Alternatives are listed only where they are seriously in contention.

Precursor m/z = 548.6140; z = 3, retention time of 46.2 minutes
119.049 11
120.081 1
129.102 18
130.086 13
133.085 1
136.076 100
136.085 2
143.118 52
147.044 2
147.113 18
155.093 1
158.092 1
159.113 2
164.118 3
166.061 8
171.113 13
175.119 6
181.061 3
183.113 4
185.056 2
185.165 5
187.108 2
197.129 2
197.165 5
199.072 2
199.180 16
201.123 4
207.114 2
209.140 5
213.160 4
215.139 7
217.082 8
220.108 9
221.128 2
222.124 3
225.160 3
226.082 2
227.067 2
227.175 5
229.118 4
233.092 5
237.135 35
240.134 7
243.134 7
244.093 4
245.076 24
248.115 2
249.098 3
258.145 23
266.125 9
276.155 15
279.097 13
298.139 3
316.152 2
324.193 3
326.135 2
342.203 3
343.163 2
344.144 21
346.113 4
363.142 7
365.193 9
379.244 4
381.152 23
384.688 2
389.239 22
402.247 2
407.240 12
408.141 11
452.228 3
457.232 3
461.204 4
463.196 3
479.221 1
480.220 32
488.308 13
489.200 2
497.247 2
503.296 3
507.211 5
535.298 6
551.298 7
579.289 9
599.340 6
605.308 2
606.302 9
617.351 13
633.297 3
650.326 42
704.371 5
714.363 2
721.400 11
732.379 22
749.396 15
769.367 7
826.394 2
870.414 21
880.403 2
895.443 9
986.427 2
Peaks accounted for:
147.113: y(1) +K
276.155: y(2) +E
389.239: y(3) +L
488.308: y(4) +V
617.351: y(5) +E
732.379: y(6) +D
895.443: y(7) +Y
171.113: b(2) +AV
407.240: b(4) +VH
535.298: b(5) +Q
650.326: b(6) +D
749.396: b(7) +V
129.102: y(1)-18
130.086: y(1)-17
258.145: y(2)-18
599.340: y(5)-18
714.363: y(6)-18
633.297: b(6)-17
143.118: a(2)
379.244: a(4)
721.400: a(7)
185.165: int VL-28
201.123: int EV-28
209.140: int VH-28
213.160: int VL
215.139: int LE-28
217.082: int DE-28
227.067: int DE-18
229.118: int EV
237.135: int VH
243.134: int LE
244.093: int QD
245.076: int DE
266.125: int HQ
279.097: int YD
324.193: int EVL-18
326.135: int DEV-18
342.203: int EVL
343.163: int QDV
344.144: int DEV
365.193: int VHQ
381.152: int HQD
408.141: int YDE
457.232: int DEVL
480.220: int VHQD
507.211: int VYDE
136.076: imm Y
Ranked matches:
1) AVVHQDVYDEVLEK [secure, 99%]
Calculated monoisotopic mass: 1642.8203 Da
Matched intensity: 76%
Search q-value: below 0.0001
Observed mass: 1642.820 Da

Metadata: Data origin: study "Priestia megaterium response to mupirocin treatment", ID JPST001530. Biological source: Priestia megaterium NBRC 15308 = ATCC 14581. The sample: strain: NBRC 15308 (ATCC 14581). Protein cleavage by trypsin. The data come from Q Exactive.